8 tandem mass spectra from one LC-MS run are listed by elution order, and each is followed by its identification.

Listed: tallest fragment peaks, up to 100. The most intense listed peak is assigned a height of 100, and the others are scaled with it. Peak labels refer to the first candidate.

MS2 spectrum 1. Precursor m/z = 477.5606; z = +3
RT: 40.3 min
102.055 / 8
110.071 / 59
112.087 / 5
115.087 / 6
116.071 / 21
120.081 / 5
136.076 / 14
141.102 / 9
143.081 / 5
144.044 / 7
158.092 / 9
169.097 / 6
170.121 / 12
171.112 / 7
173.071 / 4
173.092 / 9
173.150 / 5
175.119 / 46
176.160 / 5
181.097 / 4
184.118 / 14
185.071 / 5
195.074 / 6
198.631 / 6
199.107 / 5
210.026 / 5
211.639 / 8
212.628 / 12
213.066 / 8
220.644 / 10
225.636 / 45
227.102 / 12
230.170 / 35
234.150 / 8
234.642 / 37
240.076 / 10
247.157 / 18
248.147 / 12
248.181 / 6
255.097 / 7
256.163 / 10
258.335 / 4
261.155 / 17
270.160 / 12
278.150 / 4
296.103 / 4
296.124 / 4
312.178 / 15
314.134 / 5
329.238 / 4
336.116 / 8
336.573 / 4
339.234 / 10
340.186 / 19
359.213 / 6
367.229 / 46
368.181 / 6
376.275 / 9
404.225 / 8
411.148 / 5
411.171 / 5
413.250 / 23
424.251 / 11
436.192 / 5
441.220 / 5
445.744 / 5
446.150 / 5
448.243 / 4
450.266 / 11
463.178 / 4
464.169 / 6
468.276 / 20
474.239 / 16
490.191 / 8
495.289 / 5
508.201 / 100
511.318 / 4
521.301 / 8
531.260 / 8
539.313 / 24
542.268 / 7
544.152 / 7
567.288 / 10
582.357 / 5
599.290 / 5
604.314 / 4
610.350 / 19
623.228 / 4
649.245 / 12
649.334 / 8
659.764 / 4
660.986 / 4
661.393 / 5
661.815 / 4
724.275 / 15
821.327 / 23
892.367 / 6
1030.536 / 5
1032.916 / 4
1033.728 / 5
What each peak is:
y1+ +P 116.071
y2+ +G 173.092
y4+ +TD(na) 411.148
y5+ +P 508.201
y6+ +D 623.228
y7+ +T 724.275
y8+ +P 821.327
y9+ +A 892.367
b1+ +(tmt)-H 367.229
b1++ 184.118
b2+ +T 468.276
b2++ 234.642
b3+ +A 539.313
b3++ 270.160
b4+ +A 610.350
y5-H2O+ 490.191
b2-H2O+ 450.266
b2-H2O++ 225.636
b3-H2O+ 521.301
b3-H2O++ 261.155
a1+ 339.234
a3+ 511.318
a4+ 582.357
internal AA-CO 115.087
internal AP-CO 141.102
internal AA 143.081
internal AP 169.097
internal PT-CO 171.112
internal PT-H2O 181.097
internal PT 199.107
internal PTD-H2O 296.124
internal PTD 314.134
internal PTD(na) 336.116
internal PTDPTD(na) 649.245
immonium H 110.071
intact tag 230.170
Match: (tmt)-HTAAPTDPTDGP and a sodium ion in place of a proton (+21.982 Da), position not fixed by the fragments (confidence 90%)
Protein: Proteolipid protein 2 (Plp2, Q9R1Q7); Position in protein: 141-152

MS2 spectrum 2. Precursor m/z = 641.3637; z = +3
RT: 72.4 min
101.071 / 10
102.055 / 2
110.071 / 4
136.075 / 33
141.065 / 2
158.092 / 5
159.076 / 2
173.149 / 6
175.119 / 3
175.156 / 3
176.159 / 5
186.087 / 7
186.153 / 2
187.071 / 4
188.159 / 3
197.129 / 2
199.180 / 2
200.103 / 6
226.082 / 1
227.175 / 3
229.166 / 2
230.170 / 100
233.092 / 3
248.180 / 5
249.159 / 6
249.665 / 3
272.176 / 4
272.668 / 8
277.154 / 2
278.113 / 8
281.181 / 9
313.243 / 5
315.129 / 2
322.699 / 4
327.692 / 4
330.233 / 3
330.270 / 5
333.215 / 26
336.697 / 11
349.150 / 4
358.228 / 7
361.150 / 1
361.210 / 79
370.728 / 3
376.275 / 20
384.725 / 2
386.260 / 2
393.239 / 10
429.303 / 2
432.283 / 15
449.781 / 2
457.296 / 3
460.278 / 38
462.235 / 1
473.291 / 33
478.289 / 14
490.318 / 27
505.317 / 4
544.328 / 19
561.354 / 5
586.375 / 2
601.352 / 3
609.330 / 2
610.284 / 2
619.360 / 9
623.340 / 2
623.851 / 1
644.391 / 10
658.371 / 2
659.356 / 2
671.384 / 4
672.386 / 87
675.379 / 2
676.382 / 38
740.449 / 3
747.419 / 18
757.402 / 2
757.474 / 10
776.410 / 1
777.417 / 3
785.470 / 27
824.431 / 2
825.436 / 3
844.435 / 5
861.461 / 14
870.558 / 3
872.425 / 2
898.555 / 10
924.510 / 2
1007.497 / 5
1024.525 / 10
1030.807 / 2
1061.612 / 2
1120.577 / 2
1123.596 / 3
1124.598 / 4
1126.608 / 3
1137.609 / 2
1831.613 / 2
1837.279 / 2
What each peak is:
y1+ +K(tmt) 376.275
y2+ +N 490.318
y3+ +E 619.360
y4+ +G 676.382
y5+ +A 747.419
y6+ +N 861.461
y7+ +Y 1024.525
y8+ +L 1137.609
b2+ +K(tmt)D 473.291
b3+ +A 544.328
b3++ 272.668
b4+ +Q 672.386
b4++ 336.697
b5+ +I 785.470
b5++ 393.239
b6+ +L 898.555
b6++ 449.781
b7+ +Y 1061.612
b9++ +NA 623.851
y3-H2O+ 601.352
y4-H2O+ 658.371
y4-NH3+ 659.356
y6-NH3+ 844.435
y7-NH3+ 1007.497
y8-NH3+ 1120.577
b4-H2O++ 327.692
b5-NH3++ 384.725
a1+ 330.270
a4+ 644.391
a5+ 757.474
a6+ 870.558
internal NA-CO 158.092
internal DA-CO 159.076
internal NA 186.087
internal DA 187.071
internal IL-CO 199.180
internal AQ 200.103
internal IL 227.175
internal LY-CO 249.159
internal LY 277.154
internal YN 278.113
internal DAQ 315.129
internal YNA 349.150
internal LYNA 462.235
immonium Q 101.071
immonium E 102.055
immonium Y 136.075
intact tag 230.170
Match: K(tmt)DAQILYNAGENK(tmt) (confidence 95%)
Protein: Annexin A3 (Anxa3, O35639); Position in protein: 177-189

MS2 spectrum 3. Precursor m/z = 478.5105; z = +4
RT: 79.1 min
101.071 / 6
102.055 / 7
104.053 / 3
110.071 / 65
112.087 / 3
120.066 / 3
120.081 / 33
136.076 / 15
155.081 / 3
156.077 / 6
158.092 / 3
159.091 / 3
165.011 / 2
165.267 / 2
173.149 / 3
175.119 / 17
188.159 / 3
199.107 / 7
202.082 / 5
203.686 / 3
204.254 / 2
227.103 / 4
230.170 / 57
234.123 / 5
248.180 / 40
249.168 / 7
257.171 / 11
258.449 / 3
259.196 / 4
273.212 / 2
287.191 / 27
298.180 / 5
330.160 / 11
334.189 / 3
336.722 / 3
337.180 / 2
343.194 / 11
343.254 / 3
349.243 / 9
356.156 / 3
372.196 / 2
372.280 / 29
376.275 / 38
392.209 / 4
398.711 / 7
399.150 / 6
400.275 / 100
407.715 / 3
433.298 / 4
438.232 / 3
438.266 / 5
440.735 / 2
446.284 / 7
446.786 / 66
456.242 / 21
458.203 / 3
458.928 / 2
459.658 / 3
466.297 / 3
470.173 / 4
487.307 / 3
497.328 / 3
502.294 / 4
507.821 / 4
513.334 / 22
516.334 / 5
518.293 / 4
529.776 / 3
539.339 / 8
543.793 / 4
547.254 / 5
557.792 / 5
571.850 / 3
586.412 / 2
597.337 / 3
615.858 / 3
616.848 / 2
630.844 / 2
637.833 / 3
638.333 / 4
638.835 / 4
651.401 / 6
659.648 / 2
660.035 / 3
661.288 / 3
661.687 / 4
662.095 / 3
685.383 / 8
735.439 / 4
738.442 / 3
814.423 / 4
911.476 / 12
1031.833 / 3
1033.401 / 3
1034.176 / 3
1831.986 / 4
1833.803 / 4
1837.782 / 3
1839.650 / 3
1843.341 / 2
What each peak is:
y1+ +K(tmt) 376.275
y2+ +H 513.334
y2++ 257.171
y4+ +GD 685.383
y4++ 343.194
y5+ +E 814.423
y5++ 407.715
y6+ +P 911.476
y6++ 456.242
y7++ +F 529.776
b1+ +(tmt)-G 287.191
b2+ +L 400.275
b3+ +P 497.328
b5+ +PG 651.401
y4-H2O++ 334.189
y5-H2O++ 398.711
a1+ 259.196
a2+ 372.280
internal PG 155.081
internal PE-CO 199.107
internal SN 202.082
internal PE 227.103
internal PGSN 356.156
internal PEGD 399.150
immonium E 102.055
immonium H 110.071
immonium F 120.081
intact tag 230.170
Match: (tmt)-GLPPGSNFPEGDHK(tmt) with an M+1 precursor (confidence 99%)
Protein: Sushi-repeat-containing protein SRPX (Srpx, Q9R0M3); Position in protein: 223-236

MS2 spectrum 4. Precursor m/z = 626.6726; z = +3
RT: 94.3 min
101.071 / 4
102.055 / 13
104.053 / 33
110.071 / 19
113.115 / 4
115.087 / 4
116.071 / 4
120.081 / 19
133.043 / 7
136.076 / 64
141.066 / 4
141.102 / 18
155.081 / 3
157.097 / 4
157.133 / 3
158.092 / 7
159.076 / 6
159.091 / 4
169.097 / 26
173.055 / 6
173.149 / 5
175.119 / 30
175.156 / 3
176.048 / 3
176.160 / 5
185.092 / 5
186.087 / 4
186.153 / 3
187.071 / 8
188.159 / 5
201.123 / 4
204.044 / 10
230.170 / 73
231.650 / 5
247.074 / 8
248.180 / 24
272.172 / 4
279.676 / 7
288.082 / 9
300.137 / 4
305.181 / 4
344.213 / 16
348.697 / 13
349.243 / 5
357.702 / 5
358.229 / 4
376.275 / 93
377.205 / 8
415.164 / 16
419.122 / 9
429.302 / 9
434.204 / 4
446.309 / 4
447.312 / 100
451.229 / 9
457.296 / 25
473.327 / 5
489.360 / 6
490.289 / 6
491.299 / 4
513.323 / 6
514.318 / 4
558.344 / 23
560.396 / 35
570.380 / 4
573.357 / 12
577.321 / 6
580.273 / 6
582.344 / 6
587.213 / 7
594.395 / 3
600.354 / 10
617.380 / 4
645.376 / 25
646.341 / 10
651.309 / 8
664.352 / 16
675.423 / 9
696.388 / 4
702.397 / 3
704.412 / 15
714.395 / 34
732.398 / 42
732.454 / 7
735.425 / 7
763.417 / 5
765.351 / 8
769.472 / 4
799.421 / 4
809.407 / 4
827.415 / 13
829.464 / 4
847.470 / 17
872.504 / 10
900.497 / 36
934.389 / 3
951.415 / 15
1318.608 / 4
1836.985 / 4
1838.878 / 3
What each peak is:
y1+ +K(tmt) 376.275
y2+ +A 447.312
y3+ +L 560.396
y4+ +D 675.423
y6+ +N(deam)G 847.470
b1+ +(tmt)-N 344.213
b2+ +L 457.296
b3+ +T 558.344
b4+ +S 645.376
b6+ +SP 829.464
b7+ +A 900.497
b11+ 1318.608
b5-H2O+ 714.395
a2+ 429.302
a4+ 617.380
a7+ 872.504
internal PA-CO 141.102
internal SP-CO 157.097
internal PA 169.097
internal N(deam)G 173.055
internal SP 185.092
internal MN(deam) 247.074
internal N(deam)GD 288.082
internal PAM 300.137
internal PAMN(deam) 415.164
internal MN(deam)GD 419.122
internal PAMN(deam)GD 587.213
immonium M 104.053
intact tag 230.170
Match: (tmt)-NLTSSPAMN(deam)GDLAK(tmt) (confidence 99%)
Protein: 182 kDa tankyrase-1-binding protein (Tnks1bp1, P58871); Position in protein: 243-256

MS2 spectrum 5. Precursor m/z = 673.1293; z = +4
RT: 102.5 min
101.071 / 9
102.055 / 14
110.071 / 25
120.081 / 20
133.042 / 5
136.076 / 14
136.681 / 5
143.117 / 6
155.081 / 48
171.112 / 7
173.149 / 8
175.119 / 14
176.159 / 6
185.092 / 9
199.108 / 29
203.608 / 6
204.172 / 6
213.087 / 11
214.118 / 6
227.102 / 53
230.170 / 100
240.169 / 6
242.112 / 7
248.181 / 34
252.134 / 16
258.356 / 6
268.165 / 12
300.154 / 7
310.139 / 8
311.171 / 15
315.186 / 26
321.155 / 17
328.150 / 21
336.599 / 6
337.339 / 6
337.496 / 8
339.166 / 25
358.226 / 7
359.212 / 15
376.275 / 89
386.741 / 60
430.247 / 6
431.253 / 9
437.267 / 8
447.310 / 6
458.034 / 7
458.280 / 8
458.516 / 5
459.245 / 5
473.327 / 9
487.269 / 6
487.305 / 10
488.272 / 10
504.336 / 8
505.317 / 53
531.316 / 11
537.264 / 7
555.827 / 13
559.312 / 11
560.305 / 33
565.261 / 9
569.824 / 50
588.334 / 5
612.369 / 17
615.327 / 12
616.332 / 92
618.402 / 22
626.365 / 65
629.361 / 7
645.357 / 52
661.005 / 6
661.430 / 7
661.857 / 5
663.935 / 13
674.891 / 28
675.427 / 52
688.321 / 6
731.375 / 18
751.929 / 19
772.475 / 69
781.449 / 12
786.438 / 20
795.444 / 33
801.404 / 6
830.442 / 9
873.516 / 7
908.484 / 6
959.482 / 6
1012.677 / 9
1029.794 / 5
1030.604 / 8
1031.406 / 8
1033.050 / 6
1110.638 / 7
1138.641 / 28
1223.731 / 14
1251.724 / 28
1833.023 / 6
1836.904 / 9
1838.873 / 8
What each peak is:
y1+ +K(tmt) 376.275
y2+ +E 505.317
y3+ +L 618.402
y4+ +G 675.427
y5+ +P 772.475
y5++ 386.741
y6+ +T 873.516
y6++ 437.267
b1+ +(tmt)-Q 358.226
b8+ 1138.641
b8++ 569.824
b9+ +L 1251.724
b9++ 626.365
b10++ +P 674.891
b12++ +PG 751.929
b13++ +S 795.444
b15++ +PE 908.484
y2-H2O+ 487.305
y11-H2O++ 661.857
b13-H2O++ 786.438
a8+ 1110.638
a9+ 1223.731
internal PGS 242.112
internal PPG 252.134
internal PGL 268.165
internal GLE 300.154
internal PET-H2O 310.139
internal PET 328.150
internal PPGS 339.166
internal PPGSPE 565.261
immonium Q 101.071
immonium E 102.055
intact tag 230.170
Match: (tmt)-QSRPPLTELPPGSPETPGLEK(tmt) with an M+1 precursor (confidence 99%)
Protein: Receptor-interacting serine/threonine-protein kinase 3 (Ripk3, Q9QZL0); Position in protein: 242-262

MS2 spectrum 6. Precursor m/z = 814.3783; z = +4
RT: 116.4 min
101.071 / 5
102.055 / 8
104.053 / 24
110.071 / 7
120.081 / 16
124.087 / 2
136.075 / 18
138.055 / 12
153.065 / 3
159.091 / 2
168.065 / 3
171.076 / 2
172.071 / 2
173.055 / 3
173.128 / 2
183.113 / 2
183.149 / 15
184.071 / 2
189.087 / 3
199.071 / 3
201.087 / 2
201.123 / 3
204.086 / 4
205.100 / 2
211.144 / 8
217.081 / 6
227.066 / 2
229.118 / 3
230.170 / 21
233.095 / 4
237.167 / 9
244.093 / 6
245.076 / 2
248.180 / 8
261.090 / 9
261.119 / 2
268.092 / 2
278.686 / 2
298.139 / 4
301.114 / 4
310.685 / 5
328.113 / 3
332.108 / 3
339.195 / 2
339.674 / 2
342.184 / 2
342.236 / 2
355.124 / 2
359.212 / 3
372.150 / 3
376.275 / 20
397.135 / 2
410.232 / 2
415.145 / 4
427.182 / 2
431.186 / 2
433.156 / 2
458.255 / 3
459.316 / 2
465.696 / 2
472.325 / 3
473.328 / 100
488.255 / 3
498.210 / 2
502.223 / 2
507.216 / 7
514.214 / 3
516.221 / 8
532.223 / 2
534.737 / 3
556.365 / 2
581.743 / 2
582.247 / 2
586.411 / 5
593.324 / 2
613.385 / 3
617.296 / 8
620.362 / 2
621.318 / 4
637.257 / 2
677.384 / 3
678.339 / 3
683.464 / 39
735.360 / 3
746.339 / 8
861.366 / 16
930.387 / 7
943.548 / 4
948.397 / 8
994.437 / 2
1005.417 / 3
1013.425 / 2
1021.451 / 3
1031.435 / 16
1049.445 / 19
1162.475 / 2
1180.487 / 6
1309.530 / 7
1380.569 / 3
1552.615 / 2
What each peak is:
y1+ +K(tmt) 376.275
y2+ +P 473.328
y2++ 237.167
y3+ +L 586.411
y4+ +P 683.464
y4++ 342.236
y6+ +EM 943.548
b1+ +(tmt)-E 359.212
b2+ +E 488.255
b3+ +E 617.296
b4+ +E 746.339
b5+ +D 861.366
b6+ +S 948.397
b7+ +T 1049.445
b8+ +M 1180.487
b9+ +E 1309.530
b10+ +A 1380.569
b12+ +GD 1552.615
b6-H2O+ 930.387
b7-H2O+ 1031.435
b8-H2O+ 1162.475
a7+ 1021.451
internal ST-H2O 171.076
internal GD 173.055
internal TV-CO 173.128
internal TV-H2O 183.113
internal PL-CO 183.149
internal ST 189.087
internal SE-H2O 199.071
internal EA 201.087
internal TV 201.123
internal TM-CO 205.100
internal PL 211.144
internal SE 217.081
internal ED-H2O 227.066
internal VE 229.118
internal TM 233.095
internal DQ 244.093
internal ED 245.076
internal ME 261.090
internal GDQ 301.114
internal EDS 332.108
internal MPL 342.184
internal AGDQ 372.150
internal EDST 433.156
immonium Q 101.071
immonium E 102.055
immonium M 104.053
intact tag 230.170
Match: (tmt)-EEEEDSTMEAGDQVSEDTVEMPLPK(tmt) with an M+1 precursor (confidence 90%); else (tmt)-EEEEDSTMEAGDQ(deam)VSEDTVEMPLPK(tmt) (confidence 10%)
Either deamidation, or the instrument picked a heavier isotope.
Protein: Nucleoprotein TPR (Tpr, F6ZDS4); Position in protein: 1903-1927

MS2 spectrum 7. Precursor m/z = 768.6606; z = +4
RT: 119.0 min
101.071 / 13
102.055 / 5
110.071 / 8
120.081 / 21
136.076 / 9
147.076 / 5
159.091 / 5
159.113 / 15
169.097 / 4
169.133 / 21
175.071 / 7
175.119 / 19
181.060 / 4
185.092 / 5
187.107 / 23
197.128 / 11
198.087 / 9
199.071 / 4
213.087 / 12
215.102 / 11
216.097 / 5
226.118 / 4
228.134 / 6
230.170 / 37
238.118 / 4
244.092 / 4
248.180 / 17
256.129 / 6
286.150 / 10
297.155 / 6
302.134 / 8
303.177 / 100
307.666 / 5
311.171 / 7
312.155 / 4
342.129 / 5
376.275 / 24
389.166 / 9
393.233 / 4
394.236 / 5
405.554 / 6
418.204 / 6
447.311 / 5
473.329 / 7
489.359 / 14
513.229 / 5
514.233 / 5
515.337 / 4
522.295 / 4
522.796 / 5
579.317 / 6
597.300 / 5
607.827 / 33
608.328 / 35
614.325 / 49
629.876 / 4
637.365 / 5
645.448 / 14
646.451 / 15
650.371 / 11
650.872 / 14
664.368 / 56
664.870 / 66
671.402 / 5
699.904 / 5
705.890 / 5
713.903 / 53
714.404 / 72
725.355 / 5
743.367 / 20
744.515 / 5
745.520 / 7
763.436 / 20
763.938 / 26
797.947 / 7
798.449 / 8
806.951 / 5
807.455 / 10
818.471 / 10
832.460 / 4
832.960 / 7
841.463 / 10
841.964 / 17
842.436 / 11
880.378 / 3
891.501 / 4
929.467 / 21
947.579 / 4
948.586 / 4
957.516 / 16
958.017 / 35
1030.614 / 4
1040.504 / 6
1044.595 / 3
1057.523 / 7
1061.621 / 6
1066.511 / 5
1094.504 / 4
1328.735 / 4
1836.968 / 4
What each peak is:
y1+ +R 175.119
y2+ +Q 303.177
y3+ +D 418.204
y5+ +PV 614.325
y5++ 307.666
y6+ +E 743.367
y7+ +V 842.436
y8+ +S 929.467
y9+ +Q 1057.523
b4+ 671.402
b5+ +F 818.471
b7++ +PQ 522.295
b8++ +N 579.317
b9++ +G 607.827
b10++ +L 664.368
b11++ +V 713.903
b12++ +V 763.436
b13++ +S 806.951
b16++ +SVD 957.516
y2-NH3+ 286.150
y5-NH3+ 597.300
y6-H2O+ 725.355
y9-NH3+ 1040.504
b13-H2O++ 797.947
b14-H2O++ 841.463
internal SS-CO 147.076
internal VS-CO 159.113
internal VS-H2O 169.097
internal PV-CO 169.133
internal SS 175.071
internal VS 187.107
internal PV 197.128
internal QS-H2O 198.087
internal VD 215.102
internal QS 216.097
internal PQ 226.118
internal VQ 228.134
internal DQ 244.092
internal SVD 302.134
internal PVD 312.155
internal SSVD 389.166
immonium Q 101.071
immonium E 102.055
immonium F 120.081
intact tag 230.170
b7++ isotope 522.796
b9++ isotope 608.328
b10++ isotope 664.870
b11++ isotope 714.404
b12++ isotope 763.938
b13-H2O++ isotope 798.449
b13++ isotope 807.455
b14-H2O++ isotope 841.964
b16++ isotope 958.017
Match: (tmt)-DRAVFPQNGLVVSSVDVQSVEPVDQR with an M+2 precursor (confidence 99%)
Protein: Major vault protein (Mvp, Q9EQK5); Position in protein: 624-649

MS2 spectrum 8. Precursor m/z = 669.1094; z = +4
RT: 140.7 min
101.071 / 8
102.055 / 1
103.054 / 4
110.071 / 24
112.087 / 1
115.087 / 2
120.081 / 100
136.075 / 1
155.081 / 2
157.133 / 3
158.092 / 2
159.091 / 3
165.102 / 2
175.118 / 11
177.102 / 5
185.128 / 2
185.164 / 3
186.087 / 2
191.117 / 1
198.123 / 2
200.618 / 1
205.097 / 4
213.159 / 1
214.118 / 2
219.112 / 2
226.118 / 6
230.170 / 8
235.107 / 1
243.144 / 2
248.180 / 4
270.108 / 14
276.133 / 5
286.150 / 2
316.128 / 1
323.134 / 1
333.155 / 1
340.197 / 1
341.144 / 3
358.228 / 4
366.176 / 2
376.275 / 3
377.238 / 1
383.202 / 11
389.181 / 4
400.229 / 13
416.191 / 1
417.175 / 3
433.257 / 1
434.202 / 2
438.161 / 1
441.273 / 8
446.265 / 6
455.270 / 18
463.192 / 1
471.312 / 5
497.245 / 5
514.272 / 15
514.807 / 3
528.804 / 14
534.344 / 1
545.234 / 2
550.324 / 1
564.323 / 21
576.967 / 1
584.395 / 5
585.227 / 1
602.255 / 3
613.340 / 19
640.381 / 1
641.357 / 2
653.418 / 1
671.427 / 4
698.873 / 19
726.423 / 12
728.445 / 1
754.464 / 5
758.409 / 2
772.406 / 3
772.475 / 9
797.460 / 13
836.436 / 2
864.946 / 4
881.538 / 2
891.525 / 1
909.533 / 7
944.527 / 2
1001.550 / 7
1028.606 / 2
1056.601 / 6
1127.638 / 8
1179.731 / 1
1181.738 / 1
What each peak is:
y1+ +R 175.118
y3+ +PQ 400.229
y3++ 200.618
y4+ +N 514.272
y5+ +V 613.340
y6+ +L 726.423
y7+ +A 797.460
y8+ +F 944.527
y9+ +G 1001.550
b1+ +(tmt)-Q 358.228
b2+ +L 471.312
b3+ +I 584.395
b4+ +S 671.427
b5+ +T 772.475
b6+ +H 909.533
b6++ 455.270
b7+ +F 1056.601
b7++ 528.804
b8+ +A 1127.638
b8++ 564.323
b10++ +PG 641.357
b11++ +D 698.873
b12++ +F 772.406
b13++ +Q 836.436
b14++ +G 864.946
y1-NH3+ 158.092
y2-NH3+ 286.150
y3-NH3+ 383.202
y4-NH3+ 497.245
b4-H2O+ 653.418
b5-H2O+ 754.464
b6-H2O+ 891.525
b6-H2O++ 446.265
a6+ 881.538
a7+ 1028.606
internal PG 155.081
internal AL-CO 157.133
internal GF-CO 177.102
internal AL 185.128
internal LV-CO 185.164
internal QG 186.087
internal FA-CO 191.117
internal PQ-CO 198.123
internal GF 205.097
internal LV 213.159
internal VN 214.118
internal FA 219.112
internal PQ 226.118
internal PGD 270.108
internal FQ 276.133
internal FQG 333.155
internal APGD 341.144
internal PGDF 417.175
internal PGDFQ 545.234
internal PGDFQG 602.255
immonium Q 101.071
immonium H 110.071
immonium R-NH3 112.087
immonium F 120.081
intact tag 230.170
Match: (tmt)-QLISTHFAPGDFQGFALVNPQR with an M+1 precursor (confidence 99%)
Protein: Basement membrane-specific heparan sulfate proteoglycan core protein (Hspg2, Q05793); Position in protein: 1342-1363

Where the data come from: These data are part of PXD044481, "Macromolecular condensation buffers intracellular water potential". Source species: Mus musculus. The sample: material: primary lung fibroblasts; tmt channels: control, hypoosmotic, hyperosmotic, low temperature, high temperature (duplicates) mixed in one run. Digestion protease: trypsin. Run on Q Exactive, fragmented with HCD.